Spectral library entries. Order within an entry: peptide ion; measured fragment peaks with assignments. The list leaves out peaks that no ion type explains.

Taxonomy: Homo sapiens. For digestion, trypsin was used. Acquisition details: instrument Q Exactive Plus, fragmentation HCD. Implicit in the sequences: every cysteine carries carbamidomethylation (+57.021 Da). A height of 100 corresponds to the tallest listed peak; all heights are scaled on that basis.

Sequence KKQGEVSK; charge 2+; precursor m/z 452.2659
84.081 -> I=100 (imm K-17) / 129.102 -> I=75 (y1-18) / 443.752 -> I=42 (parent-17^2) / 775.429 -> I=33 (y7) / 647.334 -> I=30 (y6) / 147.112 -> I=27 (y1) /
234.144 -> I=21 (y2) / 388.218 -> I=16 (y7^2) / 443.259 -> I=12 (parent-18^2) / 670.383 -> I=9 (b6) / 101.107 -> I=9 (a1) / 257.197 -> I=8 (b2) /
130.086 -> I=8 (y1-17) / 757.415 -> I=8 (b7) / 629.322 -> I=7 (y6-18) / 519.275 -> I=5 (y5) / 630.308 -> I=5 (y6-17) / 216.134 -> I=4 (y2-18) /
315.129 -> I=4 (internal-QGE) / 740.390 -> I=3 (b7-17) / 333.212 -> I=3 (y3) / 571.321 -> I=3 (b5) / 240.170 -> I=3 (b2-17)
Estimated probability: 0.99